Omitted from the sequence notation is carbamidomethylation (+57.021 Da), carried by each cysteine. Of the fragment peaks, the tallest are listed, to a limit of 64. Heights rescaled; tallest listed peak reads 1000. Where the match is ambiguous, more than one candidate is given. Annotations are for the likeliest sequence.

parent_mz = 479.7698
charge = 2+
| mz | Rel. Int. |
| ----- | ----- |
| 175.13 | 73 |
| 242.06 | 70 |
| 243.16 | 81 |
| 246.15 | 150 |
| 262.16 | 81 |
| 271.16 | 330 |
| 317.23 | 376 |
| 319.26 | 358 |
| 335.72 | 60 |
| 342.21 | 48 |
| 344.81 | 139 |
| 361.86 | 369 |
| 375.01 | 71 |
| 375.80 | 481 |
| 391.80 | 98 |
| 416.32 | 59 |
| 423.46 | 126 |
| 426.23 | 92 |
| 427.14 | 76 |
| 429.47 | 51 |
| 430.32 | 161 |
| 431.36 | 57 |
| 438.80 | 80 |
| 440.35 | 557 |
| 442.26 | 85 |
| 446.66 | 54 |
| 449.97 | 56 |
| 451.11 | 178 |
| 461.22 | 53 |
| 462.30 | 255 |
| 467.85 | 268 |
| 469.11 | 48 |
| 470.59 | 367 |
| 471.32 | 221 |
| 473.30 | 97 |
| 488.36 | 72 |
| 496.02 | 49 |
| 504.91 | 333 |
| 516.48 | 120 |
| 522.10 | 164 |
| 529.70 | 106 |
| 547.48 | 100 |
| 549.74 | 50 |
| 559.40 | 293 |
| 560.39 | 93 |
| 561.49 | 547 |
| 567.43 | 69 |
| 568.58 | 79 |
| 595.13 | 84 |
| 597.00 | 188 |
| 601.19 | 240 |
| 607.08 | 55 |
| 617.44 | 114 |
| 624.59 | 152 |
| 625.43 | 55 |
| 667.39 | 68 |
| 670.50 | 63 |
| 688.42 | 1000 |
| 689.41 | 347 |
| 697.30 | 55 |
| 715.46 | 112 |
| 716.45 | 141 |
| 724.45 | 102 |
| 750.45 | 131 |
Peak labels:
y1 +R	175.13
y2 +S	262.16
y4 +LL	488.36
y5 +E	617.44
y6 +A	688.42
y6 2+	344.81
b3 +NGV	271.16
b4 +A	342.21
b7 +ELL	697.30
y6-H2O	670.50
b6-NH3	567.43
a3	243.16
precursor-H2O 2+	470.59
y6 isotope	689.41
Putative peptide: NGVAELLSR
ID confidence: 0.99
PTMs: none | Elemental formula: C40H71N13O14 | Calculated mass: 957.5243 Da | Intensity explained: 27% | Backbone bonds with an ion: 5 of 8 | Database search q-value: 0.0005

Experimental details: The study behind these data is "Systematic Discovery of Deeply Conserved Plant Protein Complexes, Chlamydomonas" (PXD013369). The material is from Chlamydomonas reinhardtii. Conditions of this sample: run type: fraction series; strain: UTEX 2337 (cell wall-less); material: whole cells; extract: nuclear extract (CelLytic PN kit); method: size exclusion fractionation (BioSep-SEC-s4000), Orbitrap Fusion; fraction: 27. Enzyme: trypsin. Low-resolution MS/MS; allow 0.5 m/z on fragment masses.